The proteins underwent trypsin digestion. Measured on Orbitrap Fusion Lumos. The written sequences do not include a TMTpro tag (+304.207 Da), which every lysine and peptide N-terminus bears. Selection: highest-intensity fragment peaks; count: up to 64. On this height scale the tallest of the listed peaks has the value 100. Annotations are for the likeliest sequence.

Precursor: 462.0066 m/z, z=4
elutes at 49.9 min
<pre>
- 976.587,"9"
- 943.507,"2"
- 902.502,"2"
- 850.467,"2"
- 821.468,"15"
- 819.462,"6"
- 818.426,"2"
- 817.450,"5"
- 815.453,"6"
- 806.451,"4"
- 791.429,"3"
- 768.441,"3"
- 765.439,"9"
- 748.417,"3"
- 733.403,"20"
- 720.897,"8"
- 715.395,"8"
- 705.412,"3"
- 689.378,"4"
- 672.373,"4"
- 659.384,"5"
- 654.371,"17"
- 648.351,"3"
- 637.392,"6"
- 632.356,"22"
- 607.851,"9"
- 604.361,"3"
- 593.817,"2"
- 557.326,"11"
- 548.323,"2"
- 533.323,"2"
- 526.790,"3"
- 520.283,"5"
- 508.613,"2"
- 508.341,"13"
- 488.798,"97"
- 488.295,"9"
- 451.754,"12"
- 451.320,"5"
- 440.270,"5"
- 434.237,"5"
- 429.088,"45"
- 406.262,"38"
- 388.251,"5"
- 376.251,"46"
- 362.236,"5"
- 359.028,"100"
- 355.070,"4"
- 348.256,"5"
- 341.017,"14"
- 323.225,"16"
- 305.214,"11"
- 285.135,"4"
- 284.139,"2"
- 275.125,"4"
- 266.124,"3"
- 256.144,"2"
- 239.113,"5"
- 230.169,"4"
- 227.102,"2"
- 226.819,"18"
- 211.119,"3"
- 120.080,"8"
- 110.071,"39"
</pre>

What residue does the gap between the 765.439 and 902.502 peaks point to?
It works out to 137.063, which fits histidine (H) (residue mass 137.059).

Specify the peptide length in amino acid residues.
Residues: 10.

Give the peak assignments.
  451.320 y1
  508.341 y2
  765.439 y4
  902.502 y5
  451.754 y5^2
  520.283 y6^2
  593.817 y7^2
  376.251 b1
  659.384 b3
  806.451 b4
  943.507 b5
  748.417 y4-NH3
  348.256 a1
  110.071 imm H
  120.080 imm F
  305.214 intact tag

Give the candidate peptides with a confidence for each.
APWFHHQEGK (99%)